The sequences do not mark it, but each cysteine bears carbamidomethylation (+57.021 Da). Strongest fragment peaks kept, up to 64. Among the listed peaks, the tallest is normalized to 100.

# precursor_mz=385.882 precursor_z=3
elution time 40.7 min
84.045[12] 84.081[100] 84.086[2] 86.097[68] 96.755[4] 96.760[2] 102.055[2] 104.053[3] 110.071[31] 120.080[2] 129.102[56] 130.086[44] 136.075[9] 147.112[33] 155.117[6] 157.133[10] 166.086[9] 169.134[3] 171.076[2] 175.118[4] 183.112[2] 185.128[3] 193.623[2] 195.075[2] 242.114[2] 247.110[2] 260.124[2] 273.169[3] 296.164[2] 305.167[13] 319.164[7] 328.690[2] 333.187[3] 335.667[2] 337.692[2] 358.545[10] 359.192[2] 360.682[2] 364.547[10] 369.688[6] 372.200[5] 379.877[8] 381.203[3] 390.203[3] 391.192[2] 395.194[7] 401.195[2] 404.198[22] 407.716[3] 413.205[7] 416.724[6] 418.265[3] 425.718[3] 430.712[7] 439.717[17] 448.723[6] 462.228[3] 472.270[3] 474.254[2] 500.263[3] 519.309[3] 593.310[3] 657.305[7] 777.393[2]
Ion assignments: y1 147.112 | y4 418.265 | y5 519.309 | y6++ 328.690 | b3 401.195 | b4 500.263 | b5++ 319.164 | b6++ 369.688 | b7++ 413.205 | b8++ 448.723 | y1-H2O 129.102 | y1-NH3 130.086 | b6-H2O++ 360.682 | b7-H2O++ 404.198 | b8-H2O++ 439.717 | a4 472.270 | p-CH4SO+++ 364.547 | p-H2O+++ 379.877 | int(AL-CO) 157.133 | int(AL) 185.128 | int(TSA-H2O) 242.114 | int(M(+15.99)V) 247.110 | int(TSA) 260.124 | immonium K-NH3 84.081 | immonium L/I 86.097 | immonium M 104.053 | immonium H 110.071
Candidate: RPM(+15.99)VHTSALK (confident, 99%)
Mods: oxidation on M3; Formula: C49H86N16O14S; Theoretical neutral mass: 1154.6230 Da; Explained intensity: 74%; Bond coverage: 7 of 9; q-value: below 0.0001; Protein match: xanthine dehydrogenase (TRIADDRAFT_26606, B3S0Q9); Neutral mass: 1154.624 Da; Residues the ladder does not order: R1-M3

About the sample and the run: Sample origin: Trichoplax sp. H2. Peptides were generated by digestion with trypsin. Acquisition details: instrument Q Exactive, fragmentation HCD.